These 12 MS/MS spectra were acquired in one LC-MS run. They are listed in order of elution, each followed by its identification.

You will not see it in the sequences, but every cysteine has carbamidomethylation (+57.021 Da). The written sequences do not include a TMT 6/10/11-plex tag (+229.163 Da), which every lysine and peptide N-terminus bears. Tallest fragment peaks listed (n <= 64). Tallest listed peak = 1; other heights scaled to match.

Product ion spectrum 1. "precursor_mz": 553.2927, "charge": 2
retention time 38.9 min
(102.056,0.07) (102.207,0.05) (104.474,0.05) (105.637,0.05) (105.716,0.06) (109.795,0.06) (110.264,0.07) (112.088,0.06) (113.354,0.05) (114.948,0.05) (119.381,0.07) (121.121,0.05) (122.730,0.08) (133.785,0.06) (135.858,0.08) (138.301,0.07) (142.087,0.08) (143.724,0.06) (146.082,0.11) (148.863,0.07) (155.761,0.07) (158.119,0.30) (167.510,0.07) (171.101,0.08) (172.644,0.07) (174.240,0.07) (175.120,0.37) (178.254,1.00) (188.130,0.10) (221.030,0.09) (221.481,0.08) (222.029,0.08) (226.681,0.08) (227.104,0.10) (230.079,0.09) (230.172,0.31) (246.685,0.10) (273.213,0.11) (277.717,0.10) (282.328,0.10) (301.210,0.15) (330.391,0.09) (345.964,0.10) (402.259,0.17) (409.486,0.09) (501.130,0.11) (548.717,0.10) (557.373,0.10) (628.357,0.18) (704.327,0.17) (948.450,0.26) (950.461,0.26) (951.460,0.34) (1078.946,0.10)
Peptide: ATPESSER (very likely)
Elemental formula: C42[13C]4H77N12[15N]O18; Protein match: Anthranilate phosphoribosyltransferase (trpD, B8FVH5); Measured neutral mass: 1104.571 Da; Order taken from the database: P3-E4, S5-E7
Annotation: 175.120 (y1), 704.327 (y6), 301.210 (b1), 402.259 (b2), 628.357 (b4), 273.213 (a1), 102.056 (immonium E), 112.088 (immonium R-NH3), 230.172 (tag ion)

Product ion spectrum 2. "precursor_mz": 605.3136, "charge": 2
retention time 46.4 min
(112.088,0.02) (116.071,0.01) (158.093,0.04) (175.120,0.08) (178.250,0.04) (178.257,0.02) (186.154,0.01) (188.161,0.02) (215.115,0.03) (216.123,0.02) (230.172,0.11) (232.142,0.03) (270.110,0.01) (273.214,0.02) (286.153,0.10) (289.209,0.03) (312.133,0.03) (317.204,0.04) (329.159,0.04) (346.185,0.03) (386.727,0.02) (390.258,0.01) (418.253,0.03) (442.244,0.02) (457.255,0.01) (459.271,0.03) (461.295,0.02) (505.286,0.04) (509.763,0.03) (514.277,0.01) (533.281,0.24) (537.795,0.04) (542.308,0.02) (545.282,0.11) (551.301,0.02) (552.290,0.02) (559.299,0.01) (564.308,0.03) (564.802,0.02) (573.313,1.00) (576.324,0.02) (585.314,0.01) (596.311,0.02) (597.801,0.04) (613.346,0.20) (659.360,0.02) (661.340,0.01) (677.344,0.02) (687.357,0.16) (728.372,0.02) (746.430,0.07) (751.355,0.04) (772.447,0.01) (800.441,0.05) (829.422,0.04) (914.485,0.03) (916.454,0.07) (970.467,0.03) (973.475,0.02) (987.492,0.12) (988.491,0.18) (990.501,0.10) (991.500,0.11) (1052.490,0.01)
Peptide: STDAM(+15.99)INGR (near certain)
Elemental formula: C45[13C]4H85N14[15N]O18S; Protein match: Flagellar hook protein FlgE (Dhaf_4124, B8FTP1); Measured neutral mass: 1208.613 Da; Order taken from the database: A4-M5
Annotation: 175.120 (y1), 232.142 (y2), 346.185 (y3), 459.271 (y4), 677.344 (y6), 317.204 (b1), 418.253 (b2), 533.281 (b3), 751.355 (b5), 158.093 (y1-NH3), 215.115 (y2-NH3), 329.159 (y3-NH3), 442.244 (y4-NH3), 542.308 (y5-CH4SO), 613.346 (y6-CH4SO), 728.372 (y7-CH4SO), 829.422 (y8-CH4SO), 687.357 (b5-CH4SO), 800.441 (b6-CH4SO), 914.485 (b7-CH4SO), 289.209 (a1), 390.258 (a2), 505.286 (a3), 573.313 (prec-CH4SO++), 596.311 (prec-H2O++), 112.088 (immonium R-NH3), 230.172 (tag ion)

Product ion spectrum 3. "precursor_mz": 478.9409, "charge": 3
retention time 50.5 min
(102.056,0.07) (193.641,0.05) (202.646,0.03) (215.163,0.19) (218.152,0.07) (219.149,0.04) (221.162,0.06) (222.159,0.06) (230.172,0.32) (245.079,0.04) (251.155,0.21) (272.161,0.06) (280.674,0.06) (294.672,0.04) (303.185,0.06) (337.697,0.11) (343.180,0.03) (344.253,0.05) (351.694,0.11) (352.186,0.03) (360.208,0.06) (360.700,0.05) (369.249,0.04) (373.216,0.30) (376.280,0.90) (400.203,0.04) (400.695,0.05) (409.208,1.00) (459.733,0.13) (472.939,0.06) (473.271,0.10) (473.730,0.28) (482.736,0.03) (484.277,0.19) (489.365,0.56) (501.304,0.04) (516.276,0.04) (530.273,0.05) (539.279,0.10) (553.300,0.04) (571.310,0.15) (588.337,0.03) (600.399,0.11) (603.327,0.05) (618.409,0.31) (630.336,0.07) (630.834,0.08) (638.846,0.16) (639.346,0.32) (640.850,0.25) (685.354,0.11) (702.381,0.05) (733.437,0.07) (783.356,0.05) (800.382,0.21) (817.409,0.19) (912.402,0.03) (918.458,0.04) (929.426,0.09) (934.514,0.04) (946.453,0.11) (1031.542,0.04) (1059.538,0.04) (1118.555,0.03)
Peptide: RDSNDELK (near certain)
Elemental formula: C54[13C]8H105N15[15N]2O21; Protein match: Ribosome-recycling factor (frr, B8FRG2); Measured neutral mass: 1433.801 Da; Order taken from the database: none
Annotation: 376.280 (y1), 489.365 (y2), 618.409 (y3), 733.437 (y4), 934.514 (y6), 193.641 (b1++), 501.304 (b2), 251.155 (b2++), 588.337 (b3), 294.672 (b3++), 702.381 (b4), 351.694 (b4++), 817.409 (b5), 409.208 (b5++), 946.453 (b6), 473.730 (b6++), 1059.538 (b7), 530.273 (b7++), 600.399 (y3-H2O), 1031.542 (y7-H2O), 484.277 (b2-NH3), 571.310 (b3-NH3), 685.354 (b4-NH3), 343.180 (b4-NH3++), 800.382 (b5-NH3), 400.203 (b5-H2O++), 400.695 (b5-NH3++), 929.426 (b6-NH3), 918.458 (a6), 472.939 (prec-H2O+++), 473.271 (prec-NH3+++), 245.079 (DE internal), 102.056 (immonium E), 230.172 (tag ion)

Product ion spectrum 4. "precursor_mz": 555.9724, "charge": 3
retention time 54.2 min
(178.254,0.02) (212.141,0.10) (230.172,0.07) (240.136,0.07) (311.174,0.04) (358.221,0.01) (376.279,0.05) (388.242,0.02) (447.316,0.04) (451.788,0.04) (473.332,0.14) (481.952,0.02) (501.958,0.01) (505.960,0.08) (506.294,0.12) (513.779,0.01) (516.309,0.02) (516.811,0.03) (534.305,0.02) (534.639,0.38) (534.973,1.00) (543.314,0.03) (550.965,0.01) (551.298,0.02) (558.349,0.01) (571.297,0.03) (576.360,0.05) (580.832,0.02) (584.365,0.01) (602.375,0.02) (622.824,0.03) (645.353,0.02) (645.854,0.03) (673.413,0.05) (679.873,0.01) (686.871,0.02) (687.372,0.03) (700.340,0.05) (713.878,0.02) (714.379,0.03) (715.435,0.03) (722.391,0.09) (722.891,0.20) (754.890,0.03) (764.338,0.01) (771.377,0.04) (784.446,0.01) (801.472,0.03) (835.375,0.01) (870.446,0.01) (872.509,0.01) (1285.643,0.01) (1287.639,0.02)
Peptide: M(+15.99)EEEAVREAK (very likely)
Elemental formula: C64[13C]8H122N16[15N]2O24S; Protein match: Cysteine desulfurase IscS (iscS, B8FQR1); Measured neutral mass: 1664.895 Da; Order taken from the database: V6-R7
Annotation: 376.279 (y1), 447.316 (y2), 576.360 (y3), 451.788 (y6++), 516.309 (y7++), 580.832 (y8++), 645.353 (y9++), 764.338 (b4), 835.375 (b5), 558.349 (y3-H2O), 715.435 (y4-NH3), 358.221 (y4-NH3++), 571.297 (b3-CH4SO), 700.340 (b4-CH4SO), 771.377 (b5-CH4SO), 870.446 (b6-CH4SO), 534.639 (prec-CH4SO+++), 230.172 (tag ion), 645.854 (y9++ isotope)

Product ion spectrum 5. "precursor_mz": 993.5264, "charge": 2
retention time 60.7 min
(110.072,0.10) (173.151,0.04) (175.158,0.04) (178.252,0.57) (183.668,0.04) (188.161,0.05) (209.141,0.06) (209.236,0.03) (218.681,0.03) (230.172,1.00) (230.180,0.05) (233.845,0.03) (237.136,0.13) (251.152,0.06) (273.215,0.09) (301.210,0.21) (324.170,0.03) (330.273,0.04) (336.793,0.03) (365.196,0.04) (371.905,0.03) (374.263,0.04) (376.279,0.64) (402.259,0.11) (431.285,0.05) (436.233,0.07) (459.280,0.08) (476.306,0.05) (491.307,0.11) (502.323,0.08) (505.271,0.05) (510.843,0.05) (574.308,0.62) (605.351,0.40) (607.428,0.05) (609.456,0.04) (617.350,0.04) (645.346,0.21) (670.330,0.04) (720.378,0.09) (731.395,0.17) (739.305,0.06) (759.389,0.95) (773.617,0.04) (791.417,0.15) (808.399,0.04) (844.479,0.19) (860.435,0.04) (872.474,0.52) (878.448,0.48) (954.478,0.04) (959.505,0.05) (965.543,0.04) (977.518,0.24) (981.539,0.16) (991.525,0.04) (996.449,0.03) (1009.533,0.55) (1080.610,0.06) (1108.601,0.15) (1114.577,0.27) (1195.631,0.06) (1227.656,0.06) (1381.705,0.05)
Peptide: ATGDANIHVSADNDK (near certain)
Elemental formula: C77[13C]8H138N22[15N]2O30; Protein match: Flagellar hook-associated protein 2 (Dhaf_4166, B8FTT2); Measured neutral mass: 1985.038 Da; Order taken from the database: none
Annotation: 376.279 (y1), 491.307 (y2), 605.351 (y3), 720.378 (y4), 791.417 (y5), 878.448 (y6), 977.518 (y7), 1114.577 (y8), 1227.656 (y9), 301.210 (b1), 402.259 (b2), 459.280 (b3), 574.308 (b4), 645.346 (b5), 759.389 (b6), 872.474 (b7), 1009.533 (b8), 505.271 (b8++), 1108.601 (b9), 1195.631 (b10), 1381.705 (b12), 860.435 (y6-H2O), 959.505 (y7-H2O), 991.525 (b8-H2O), 273.215 (a1), 374.263 (a2), 431.285 (a3), 617.350 (a5), 731.395 (a6), 844.479 (a7), 981.539 (a8), 1080.610 (a9), 209.141 (HV-CO internal), 237.136 (HV internal), 251.152 (IH internal), 324.170 (HVS internal), 365.196 (NIH internal), 436.233 (ANIH internal), 110.072 (immonium H), 230.172 (tag ion)

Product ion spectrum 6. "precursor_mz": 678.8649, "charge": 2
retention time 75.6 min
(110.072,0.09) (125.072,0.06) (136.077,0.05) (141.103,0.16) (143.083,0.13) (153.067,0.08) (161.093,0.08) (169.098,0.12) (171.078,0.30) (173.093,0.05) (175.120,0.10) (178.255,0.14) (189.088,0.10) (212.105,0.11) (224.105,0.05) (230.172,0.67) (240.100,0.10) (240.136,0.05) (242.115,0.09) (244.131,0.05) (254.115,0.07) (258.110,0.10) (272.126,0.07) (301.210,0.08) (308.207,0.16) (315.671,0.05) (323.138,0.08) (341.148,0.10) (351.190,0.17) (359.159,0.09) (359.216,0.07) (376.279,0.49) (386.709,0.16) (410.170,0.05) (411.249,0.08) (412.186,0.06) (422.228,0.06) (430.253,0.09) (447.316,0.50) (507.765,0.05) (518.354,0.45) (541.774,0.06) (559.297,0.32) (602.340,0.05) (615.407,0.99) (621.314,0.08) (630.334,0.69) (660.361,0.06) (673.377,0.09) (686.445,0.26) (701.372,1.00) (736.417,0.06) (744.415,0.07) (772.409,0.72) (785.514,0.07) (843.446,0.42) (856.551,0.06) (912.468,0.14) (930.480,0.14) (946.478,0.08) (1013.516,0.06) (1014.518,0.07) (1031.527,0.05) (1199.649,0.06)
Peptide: FEDLPDVHR (very likely)
Elemental formula: C58[13C]4H94N15[15N]O18; Protein match: Flavin reductase domain protein FMN-binding (Dhaf_2394, B8FTI9); Measured neutral mass: 1355.715 Da; Order taken from the database: F1-D3, L4-D6, V7-H8
Annotation: 175.120 (y1), 411.249 (y3), 736.417 (y6), 621.314 (b3), 946.478 (b6), 110.072 (immonium H), 230.172 (tag ion)
Likely also present: AEEAAAASTSTSTSTSTAAVAPAAK [z=4] - 376.279 (y1), 430.253 (b2), 447.316 (y2), 518.354 (y3), 559.297 (b3), 615.407 (y4), 630.334 (b4), 686.445 (y5), 701.372 (b5), 772.409 (b6), 785.514 (y6), 843.446 (b7), 856.551 (y7), 930.480 (b8), 1031.527 (b9)

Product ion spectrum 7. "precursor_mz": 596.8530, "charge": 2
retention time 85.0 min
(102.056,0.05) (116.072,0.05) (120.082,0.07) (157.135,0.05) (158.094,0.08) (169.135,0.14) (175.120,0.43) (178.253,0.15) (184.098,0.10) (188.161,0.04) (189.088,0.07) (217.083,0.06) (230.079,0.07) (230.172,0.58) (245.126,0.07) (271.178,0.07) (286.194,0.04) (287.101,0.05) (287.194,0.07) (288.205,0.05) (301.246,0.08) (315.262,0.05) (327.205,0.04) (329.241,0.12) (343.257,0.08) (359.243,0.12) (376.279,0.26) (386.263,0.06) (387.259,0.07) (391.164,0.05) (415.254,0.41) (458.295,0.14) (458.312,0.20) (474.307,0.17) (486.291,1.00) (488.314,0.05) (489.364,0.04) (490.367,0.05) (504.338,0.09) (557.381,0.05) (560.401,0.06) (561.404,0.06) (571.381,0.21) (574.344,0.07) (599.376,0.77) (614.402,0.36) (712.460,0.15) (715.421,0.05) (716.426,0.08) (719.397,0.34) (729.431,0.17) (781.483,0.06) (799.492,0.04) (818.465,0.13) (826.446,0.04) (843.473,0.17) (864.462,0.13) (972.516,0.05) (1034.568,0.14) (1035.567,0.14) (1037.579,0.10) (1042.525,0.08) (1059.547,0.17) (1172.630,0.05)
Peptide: VFGADVISR (near certain)
Elemental formula: C51[13C]4H90N13[15N]O15; Protein match: Ferredoxin (Dhaf_3310, B8G2H8); Measured neutral mass: 1191.691 Da; Order taken from the database: F2-D5, I7-S8
Annotation: 175.120 (y1), 474.307 (y4), 864.462 (y8), 329.241 (b1), 719.397 (b5), 818.465 (b6), 158.094 (y1-NH3), 245.126 (y2-NH3), 458.295 (b2-H2O), 301.246 (a1), 120.082 (immonium F), 230.172 (tag ion)

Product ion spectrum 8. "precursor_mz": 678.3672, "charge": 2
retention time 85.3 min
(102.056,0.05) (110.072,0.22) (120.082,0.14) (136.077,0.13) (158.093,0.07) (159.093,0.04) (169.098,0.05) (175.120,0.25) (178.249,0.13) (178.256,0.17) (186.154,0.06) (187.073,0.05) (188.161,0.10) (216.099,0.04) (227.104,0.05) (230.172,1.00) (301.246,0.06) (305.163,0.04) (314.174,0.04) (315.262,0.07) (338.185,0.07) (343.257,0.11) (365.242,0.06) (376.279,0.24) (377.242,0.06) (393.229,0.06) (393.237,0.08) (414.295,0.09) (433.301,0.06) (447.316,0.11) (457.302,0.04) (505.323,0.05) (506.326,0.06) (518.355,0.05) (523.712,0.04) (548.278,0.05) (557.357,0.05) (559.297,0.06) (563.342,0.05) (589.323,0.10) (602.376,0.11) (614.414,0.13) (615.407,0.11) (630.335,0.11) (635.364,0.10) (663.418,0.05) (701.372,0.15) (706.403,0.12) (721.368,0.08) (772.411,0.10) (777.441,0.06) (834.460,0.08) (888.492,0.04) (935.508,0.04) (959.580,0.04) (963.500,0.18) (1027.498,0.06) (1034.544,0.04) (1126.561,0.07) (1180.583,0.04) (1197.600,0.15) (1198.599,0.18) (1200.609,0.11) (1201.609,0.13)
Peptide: YLEAAGEAFR (near certain)
Elemental formula: C59[13C]4H95N14[15N]O18; Protein match: Pyruvate phosphate dikinase PEP/pyruvate-binding (Dhaf_3294, B8G2G2); Measured neutral mass: 1354.720 Da; Order taken from the database: none
Annotation: 175.120 (y1), 393.229 (y3), 721.368 (y7), 393.237 (b1), 506.326 (b2), 635.364 (b3), 706.403 (b4), 777.441 (b5), 834.460 (b6), 963.500 (b7), 1034.544 (b8), 158.093 (y1-NH3), 305.163 (y2-NH3), 365.242 (a1), 935.508 (a7), 314.174 (LEA internal), 102.056 (immonium E), 120.082 (immonium F), 136.077 (immonium Y), 230.172 (tag ion)

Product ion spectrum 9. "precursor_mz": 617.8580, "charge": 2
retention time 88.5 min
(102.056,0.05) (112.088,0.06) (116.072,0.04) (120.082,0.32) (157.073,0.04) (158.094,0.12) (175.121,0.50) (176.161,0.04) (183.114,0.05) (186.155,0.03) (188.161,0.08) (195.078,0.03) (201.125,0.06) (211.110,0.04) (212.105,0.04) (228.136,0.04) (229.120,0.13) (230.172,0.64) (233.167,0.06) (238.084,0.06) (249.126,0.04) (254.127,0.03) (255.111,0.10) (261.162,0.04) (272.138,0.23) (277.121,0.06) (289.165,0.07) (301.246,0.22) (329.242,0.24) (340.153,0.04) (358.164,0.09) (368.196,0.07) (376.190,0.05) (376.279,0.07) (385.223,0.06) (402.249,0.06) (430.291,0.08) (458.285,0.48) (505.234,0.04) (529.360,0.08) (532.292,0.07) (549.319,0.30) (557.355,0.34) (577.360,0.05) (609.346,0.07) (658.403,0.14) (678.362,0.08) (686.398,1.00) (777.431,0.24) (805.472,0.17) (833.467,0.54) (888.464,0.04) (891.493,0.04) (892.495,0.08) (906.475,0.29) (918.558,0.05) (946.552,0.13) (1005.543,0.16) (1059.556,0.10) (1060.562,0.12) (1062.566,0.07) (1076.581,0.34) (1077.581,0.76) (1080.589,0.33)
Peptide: VEVEFLNR (near certain)
Elemental formula: C53[13C]4H92N13[15N]O16; Protein match: Alkyl hydroperoxide reductase F subunit (Dhaf_0477, B8FTZ5); Measured neutral mass: 1233.701 Da; Order taken from the database: none
Annotation: 175.121 (y1), 289.165 (y2), 402.249 (y3), 549.319 (y4), 678.362 (y5), 777.431 (y6), 906.475 (y7), 329.242 (b1), 458.285 (b2), 557.355 (b3), 686.398 (b4), 833.467 (b5), 946.552 (b6), 158.094 (y1-NH3), 272.138 (y2-NH3), 385.223 (y3-NH3), 532.292 (y4-NH3), 888.464 (y7-H2O), 301.246 (a1), 430.291 (a2), 529.360 (a3), 658.403 (a4), 805.472 (a5), 918.558 (a6), 609.346 (prec-NH3++), 201.125 (EV-CO internal), 211.110 (EV-H2O internal), 228.136 (LN internal), 229.120 (EV internal), 233.167 (FL-CO internal), 249.126 (EF-CO internal), 261.162 (FL internal), 277.121 (EF internal), 340.153 (EVE-H2O internal), 358.164 (EVE internal), 376.190 (VEF internal), 505.234 (EVEF internal), 102.056 (immonium E), 112.088 (immonium R-NH3), 120.082 (immonium F), 230.172 (tag ion)

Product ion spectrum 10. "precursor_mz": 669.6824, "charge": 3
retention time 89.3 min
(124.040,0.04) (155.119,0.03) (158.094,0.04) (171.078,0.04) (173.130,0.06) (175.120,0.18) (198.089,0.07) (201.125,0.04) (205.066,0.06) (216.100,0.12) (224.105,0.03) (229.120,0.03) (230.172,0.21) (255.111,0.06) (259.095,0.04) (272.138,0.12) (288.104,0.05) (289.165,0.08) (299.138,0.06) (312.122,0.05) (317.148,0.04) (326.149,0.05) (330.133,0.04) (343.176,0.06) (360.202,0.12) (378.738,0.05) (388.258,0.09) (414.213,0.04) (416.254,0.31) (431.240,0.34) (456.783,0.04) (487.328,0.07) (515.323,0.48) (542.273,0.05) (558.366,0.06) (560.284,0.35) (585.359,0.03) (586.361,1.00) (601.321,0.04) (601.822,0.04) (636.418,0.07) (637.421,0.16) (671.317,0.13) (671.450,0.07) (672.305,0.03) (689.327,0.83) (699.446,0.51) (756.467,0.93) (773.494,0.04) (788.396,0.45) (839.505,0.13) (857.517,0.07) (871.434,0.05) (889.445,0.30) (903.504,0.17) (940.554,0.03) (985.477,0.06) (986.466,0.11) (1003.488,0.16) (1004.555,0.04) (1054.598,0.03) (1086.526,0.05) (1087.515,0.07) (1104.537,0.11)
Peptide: WVALGM(+15.99)TNTVEEAANR (near certain)
Elemental formula: C83[13C]4H140N23[15N]O28S; Protein match: 33 kDa chaperonin (hslO, B8FS68); Measured neutral mass: 2006.025 Da; Order taken from the database: none
Annotation: 175.120 (y1), 289.165 (y2), 360.202 (y3), 431.240 (y4), 560.284 (y5), 689.327 (y6), 788.396 (y7), 889.445 (y8), 1003.488 (y9), 1104.537 (y10), 416.254 (b1), 515.323 (b2), 586.361 (b3), 699.446 (b4), 756.467 (b5), 903.504 (b6), 1004.555 (b7), 158.094 (y1-NH3), 272.138 (y2-NH3), 343.176 (y3-NH3), 414.213 (y4-NH3), 542.273 (y5-H2O), 671.317 (y6-H2O), 672.305 (y6-NH3), 871.434 (y8-H2O), 985.477 (y9-H2O), 986.466 (y9-NH3), 1086.526 (y10-H2O), 1087.515 (y10-NH3), 839.505 (b6-CH4SO), 940.554 (b7-CH4SO), 1054.598 (b8-CH4SO), 388.258 (a1), 487.328 (a2), 558.366 (a3), 671.450 (a4), 173.130 (TV-CO internal), 198.089 (TN-H2O internal), 201.125 (TV internal), 205.066 (GM(+15.99) internal), 216.100 (TN internal), 229.120 (VE internal), 259.095 (EE internal), 299.138 (TNT-H2O internal), 312.122 (EEA-H2O internal), 317.148 (TNT internal), 330.133 (EEA internal), 230.172 (tag ion)

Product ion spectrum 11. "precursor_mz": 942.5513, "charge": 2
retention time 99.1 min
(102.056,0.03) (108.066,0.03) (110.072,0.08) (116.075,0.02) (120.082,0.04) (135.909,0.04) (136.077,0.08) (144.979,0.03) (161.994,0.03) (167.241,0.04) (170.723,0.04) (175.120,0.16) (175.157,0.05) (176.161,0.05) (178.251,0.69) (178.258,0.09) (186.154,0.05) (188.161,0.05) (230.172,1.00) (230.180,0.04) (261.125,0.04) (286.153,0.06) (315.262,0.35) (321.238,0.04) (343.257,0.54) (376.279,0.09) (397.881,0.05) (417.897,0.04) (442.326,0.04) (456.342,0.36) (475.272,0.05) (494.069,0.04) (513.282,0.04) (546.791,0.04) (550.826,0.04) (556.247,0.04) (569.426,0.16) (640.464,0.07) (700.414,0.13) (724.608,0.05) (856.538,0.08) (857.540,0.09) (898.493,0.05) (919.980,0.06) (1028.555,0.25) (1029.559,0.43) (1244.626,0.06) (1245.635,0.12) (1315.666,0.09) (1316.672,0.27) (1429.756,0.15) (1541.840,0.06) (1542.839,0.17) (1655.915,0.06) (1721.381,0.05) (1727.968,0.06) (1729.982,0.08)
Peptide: ILIATDAAGEGINLQR (very likely)
Elemental formula: C79[13C]4H143N22[15N]O26; Protein match: Helicase domain protein (Dhaf_0637, B8FV56); Measured neutral mass: 1883.088 Da; Order taken from the database: T5-D6, A7-E10, G11-Q15
Annotation: 175.120 (y1), 700.414 (y6), 1028.555 (y10), 1244.626 (y12), 1315.666 (y13), 1541.840 (y15), 343.257 (b1), 456.342 (b2), 569.426 (b3), 640.464 (b4), 856.538 (b6), 286.153 (y2-NH3), 513.282 (y4-NH3), 315.262 (a1), 102.056 (immonium E), 230.172 (tag ion), 857.540 (b6 isotope)

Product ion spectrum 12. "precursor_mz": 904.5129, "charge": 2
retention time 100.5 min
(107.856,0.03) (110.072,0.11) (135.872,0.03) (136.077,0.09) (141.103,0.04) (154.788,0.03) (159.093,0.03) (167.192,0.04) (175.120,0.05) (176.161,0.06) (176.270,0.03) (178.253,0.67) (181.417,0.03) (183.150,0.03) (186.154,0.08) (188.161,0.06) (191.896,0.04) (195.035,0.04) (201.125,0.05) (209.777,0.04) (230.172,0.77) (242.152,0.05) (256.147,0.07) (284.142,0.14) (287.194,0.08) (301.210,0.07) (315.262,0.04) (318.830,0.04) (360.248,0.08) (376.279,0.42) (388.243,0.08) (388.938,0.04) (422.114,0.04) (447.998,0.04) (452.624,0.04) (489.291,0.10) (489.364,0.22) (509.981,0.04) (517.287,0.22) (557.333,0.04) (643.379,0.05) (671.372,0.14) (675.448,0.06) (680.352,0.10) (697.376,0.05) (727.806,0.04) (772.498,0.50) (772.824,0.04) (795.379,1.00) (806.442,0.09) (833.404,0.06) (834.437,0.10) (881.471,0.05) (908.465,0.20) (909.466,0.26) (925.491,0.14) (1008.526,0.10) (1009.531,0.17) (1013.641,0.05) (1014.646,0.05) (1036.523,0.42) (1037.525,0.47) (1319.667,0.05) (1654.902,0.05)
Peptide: GTEYDLQPWLK (near certain)
Elemental formula: C79[13C]8H132N16[15N]2O23; Protein match: Aldo/keto reductase (Dhaf_2893, B8FYJ3); Measured neutral mass: 1807.011 Da; Order taken from the database: none
Annotation: 376.279 (y1), 489.364 (y2), 675.448 (y3), 772.498 (y4), 1013.641 (y6), 287.194 (b1), 388.243 (b2), 517.287 (b3), 680.352 (b4), 795.379 (b5), 908.465 (b6), 1036.523 (b7), 1319.667 (b9), 360.248 (a2), 489.291 (a3), 1008.526 (a7), 242.152 (LQ internal), 256.147 (PW-CO internal), 284.142 (PW internal), 136.077 (immonium Y), 159.093 (immonium W), 230.172 (tag ion), 1014.646 (y6 isotope), 1037.525 (b7 isotope)

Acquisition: Sample organism: Desulfitobacterium hafniense DCB-2. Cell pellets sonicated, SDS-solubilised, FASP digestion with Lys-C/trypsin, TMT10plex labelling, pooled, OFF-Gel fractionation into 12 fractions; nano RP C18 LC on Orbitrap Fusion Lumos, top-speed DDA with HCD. Experimental condition: strain: DCB-2; material: cells; extract: OFF-Gel peptide fraction; fraction: 02. Peptides were generated by digestion with trypsin. Measured on Orbitrap Fusion Lumos (HCD).